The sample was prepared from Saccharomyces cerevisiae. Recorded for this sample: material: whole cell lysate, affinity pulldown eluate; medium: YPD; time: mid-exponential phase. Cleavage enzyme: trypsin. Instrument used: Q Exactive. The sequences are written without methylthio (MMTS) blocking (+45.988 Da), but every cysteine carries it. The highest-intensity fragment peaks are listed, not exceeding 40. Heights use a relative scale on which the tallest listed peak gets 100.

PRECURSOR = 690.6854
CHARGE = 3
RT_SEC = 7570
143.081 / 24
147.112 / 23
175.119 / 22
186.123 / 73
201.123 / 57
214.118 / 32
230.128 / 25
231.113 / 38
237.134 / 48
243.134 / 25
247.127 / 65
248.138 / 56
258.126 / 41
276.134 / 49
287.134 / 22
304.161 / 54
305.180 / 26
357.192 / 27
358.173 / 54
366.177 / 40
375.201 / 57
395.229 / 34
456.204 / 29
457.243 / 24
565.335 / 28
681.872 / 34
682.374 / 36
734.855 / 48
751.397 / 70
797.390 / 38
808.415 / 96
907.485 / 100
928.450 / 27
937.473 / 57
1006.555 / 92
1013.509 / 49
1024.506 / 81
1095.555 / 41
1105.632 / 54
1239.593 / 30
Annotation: [(237.13, "b2"), (247.13, "y2"), (366.18, "b3"), (734.86, "b11²⁺"), (1013.51, "b7")]
Candidate: VHELK(+114.04)YEPTQEIIEDI 35%
Observed mass: 2069.034 Da